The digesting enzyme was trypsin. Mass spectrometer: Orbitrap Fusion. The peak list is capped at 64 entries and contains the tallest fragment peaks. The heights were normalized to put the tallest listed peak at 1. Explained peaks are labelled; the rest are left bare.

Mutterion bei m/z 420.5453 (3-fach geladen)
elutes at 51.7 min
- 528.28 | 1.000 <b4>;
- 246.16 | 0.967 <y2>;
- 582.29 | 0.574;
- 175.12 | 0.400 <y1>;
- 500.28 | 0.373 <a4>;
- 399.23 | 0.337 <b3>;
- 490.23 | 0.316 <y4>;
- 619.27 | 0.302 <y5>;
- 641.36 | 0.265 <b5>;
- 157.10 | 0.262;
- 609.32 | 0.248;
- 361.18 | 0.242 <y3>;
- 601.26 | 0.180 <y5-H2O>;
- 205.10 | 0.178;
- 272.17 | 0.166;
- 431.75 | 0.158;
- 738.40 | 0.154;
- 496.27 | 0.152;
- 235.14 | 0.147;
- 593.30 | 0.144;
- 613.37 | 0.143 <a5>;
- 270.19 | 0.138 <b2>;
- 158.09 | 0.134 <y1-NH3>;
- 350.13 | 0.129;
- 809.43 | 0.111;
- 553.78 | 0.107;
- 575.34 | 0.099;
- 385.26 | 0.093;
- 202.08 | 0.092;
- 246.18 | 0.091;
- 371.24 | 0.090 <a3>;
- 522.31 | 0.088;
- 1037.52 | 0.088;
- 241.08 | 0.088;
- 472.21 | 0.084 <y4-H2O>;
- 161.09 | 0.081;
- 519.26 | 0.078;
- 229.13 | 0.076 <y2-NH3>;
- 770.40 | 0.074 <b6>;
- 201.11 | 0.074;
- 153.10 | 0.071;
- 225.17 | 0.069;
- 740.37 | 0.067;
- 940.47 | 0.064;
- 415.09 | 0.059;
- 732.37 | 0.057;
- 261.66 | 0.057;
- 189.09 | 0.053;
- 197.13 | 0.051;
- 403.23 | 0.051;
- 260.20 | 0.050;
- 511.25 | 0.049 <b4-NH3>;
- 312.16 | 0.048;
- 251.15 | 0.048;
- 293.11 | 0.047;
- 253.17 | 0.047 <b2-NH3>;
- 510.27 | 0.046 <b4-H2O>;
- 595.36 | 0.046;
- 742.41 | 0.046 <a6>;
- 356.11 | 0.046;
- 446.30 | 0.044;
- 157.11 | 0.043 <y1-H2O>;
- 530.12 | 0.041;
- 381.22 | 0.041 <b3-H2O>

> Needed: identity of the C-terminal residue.
R = arginine.

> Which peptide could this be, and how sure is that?
RLEELEEDAR [99%]
Apparently also in the isolation window: STSNIHPMASEHLPR (4+, m/z 419.96): b2 189.09, y2 272.17, y3 385.26, y4 522.31, y7 809.43, y8 940.47, y9 1037.52